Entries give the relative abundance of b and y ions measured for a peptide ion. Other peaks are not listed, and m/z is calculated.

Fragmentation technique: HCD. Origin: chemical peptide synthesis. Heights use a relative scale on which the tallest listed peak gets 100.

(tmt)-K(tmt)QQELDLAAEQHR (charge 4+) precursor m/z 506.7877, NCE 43
156.593 1 y2^2+
175.119 14 y1
294.218 5 b1^2+
312.178 6 y2
320.662 2 y5^2+
356.180 1 y6^2+
358.247 8 b2^2+
422.276 15 b3^2+
440.236 10 y3
486.798 31 b4^2+
543.340 7 b5^2+
569.279 10 y4
587.428 1 b1
600.853 100 b6^2+
640.316 17 y5
657.395 8 b7^2+
692.914 2 b8^2+
711.353 9 y6
824.437 1 y7
939.464 1 y8

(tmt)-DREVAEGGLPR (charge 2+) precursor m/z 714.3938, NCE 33
175.119 27 y1
272.172 14 y2
345.197 15 b1
499.299 56 y5
501.298 10 b2
522.270 17 b8^2+
542.299 100 y10^2+
578.812 21 b9^2+
627.338 5 b10^2+
628.341 14 y6
630.341 4 b3
798.447 7 y8
800.446 4 b5
927.489 17 y9
929.489 29 b6
1043.532 16 b8
1083.591 5 y10
1156.616 27 b9
1253.669 18 b10

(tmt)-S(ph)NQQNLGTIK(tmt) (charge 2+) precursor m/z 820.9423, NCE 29
376.276 100 y1
397.169 33 b1
489.360 22 y2
590.407 17 y3
639.270 17 b3
647.429 44 y4
760.513 22 y5
767.329 20 b4
874.556 20 y6
994.456 10 b6
1002.615 12 y7
1244.716 13 y9

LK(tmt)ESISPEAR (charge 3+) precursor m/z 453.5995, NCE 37
175.119 35 y1
236.178 4 b2^2+
236.629 24 y4^2+
246.156 55 y2
280.145 4 y5^2+
344.216 3 b4^2+
375.199 13 y3
471.349 50 b2
472.251 58 y4
559.283 100 y5
600.392 20 b3
623.354 14 y9^2+
672.367 25 y6
687.424 27 b4
759.400 17 y7
800.508 2 b5
888.442 6 y8

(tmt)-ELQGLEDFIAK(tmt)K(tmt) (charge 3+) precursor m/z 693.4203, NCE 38
359.213 51 b1
367.270 11 y2^2+
376.276 34 y1
402.789 24 y3^2+
459.331 14 y4^2+
472.297 23 b2
532.865 100 y5^2+
590.379 12 y6^2+
600.355 18 b3
654.900 6 y7^2+
657.377 15 b4
711.442 3 y8^2+
733.534 7 y2
739.953 13 y9^2+
770.461 7 b5
803.982 6 y10^2+
851.993 7 b11^2+
860.524 11 y11^2+
899.504 5 b6
917.655 4 y4
1014.531 22 b7
1064.723 2 y5
1161.599 4 b8
1179.750 2 y6
1274.683 1 b9

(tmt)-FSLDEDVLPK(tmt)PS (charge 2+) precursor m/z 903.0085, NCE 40
203.103 8 y2
377.239 48 b1
464.271 40 b2
560.361 9 y3
577.355 13 b3
657.413 66 y4
692.382 50 b4
770.497 10 y5
801.961 7 b10^2+
821.424 11 b5
869.566 2 y6
936.451 100 b6
984.593 1 y7
1035.520 31 b7
1148.604 17 b8

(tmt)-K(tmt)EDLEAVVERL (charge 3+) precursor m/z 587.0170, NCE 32
132.102 2 y1
288.203 13 y2
294.218 4 b1^2+
358.739 11 b2^2+
416.252 100 b3^2+
417.246 5 y3
472.794 8 b4^2+
516.314 5 y4
537.316 26 b5^2+
572.834 35 b6^2+
615.382 4 y5
622.369 32 b7^2+
671.903 13 b8^2+
686.420 9 y6
736.424 10 b9^2+
815.462 8 y7
928.546 15 y8
1043.573 2 y9
1172.616 1 y10

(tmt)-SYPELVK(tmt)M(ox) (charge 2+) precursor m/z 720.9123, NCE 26
317.202 23 b1
480.266 86 b2
523.311 19 y2
562.815 8 y7^2+
622.380 12 y3
638.389 100 b7^2+
706.361 24 b4
735.464 14 y4
819.445 19 b5
918.513 29 b6
961.559 72 y6
1124.622 22 y7

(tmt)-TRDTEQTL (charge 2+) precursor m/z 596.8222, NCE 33
132.102 14 y1
233.150 41 y2
352.200 8 b4^2+
361.208 6 y3
416.722 58 b5^2+
480.751 76 b6^2+
531.275 100 b7^2+
591.298 9 y5
602.346 30 b3
832.436 13 b5
960.495 19 b6
1061.542 4 b7

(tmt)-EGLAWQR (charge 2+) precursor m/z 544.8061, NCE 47
175.119 100 y1
303.178 15 y2
359.213 28 b1
416.234 65 b2
489.257 7 y3
529.318 90 b3
560.294 7 y4
600.355 63 b4
673.378 2 y5
730.399 15 y6
786.435 4 b5

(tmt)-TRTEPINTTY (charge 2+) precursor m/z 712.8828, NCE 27
182.081 7 y1
283.129 21 y2
384.177 4 y3
407.735 3 b5^2+
464.277 11 b6^2+
487.319 2 b2
498.219 2 y4
521.298 32 b7^2+
571.822 60 b8^2+
588.367 2 b3
622.346 100 b9^2+
708.356 8 y6
717.409 15 b4
927.546 8 b6
1041.589 10 b7
1142.637 7 b8
1243.684 2 b9

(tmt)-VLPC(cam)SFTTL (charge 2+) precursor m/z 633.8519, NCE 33
132.102 10 y1
233.150 62 y2
329.239 21 b1
334.197 7 y3
442.323 100 b2
539.375 3 b3
699.406 46 b4
786.438 82 b5
933.507 48 b6
1034.554 20 b7

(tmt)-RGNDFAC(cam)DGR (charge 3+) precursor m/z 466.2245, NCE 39
175.119 33 y1
193.639 2 b1^2+
232.140 88 y2
254.103 3 y4^2+
279.172 5 b3^2+
336.685 100 b4^2+
347.167 8 y3
410.219 18 b5^2+
445.738 14 b6^2+
507.198 21 y4
525.753 6 b7^2+
578.235 26 y5
583.267 40 b8^2+
611.777 6 b9^2+
672.363 5 b4
725.304 23 y6
819.431 3 b5
890.468 3 b6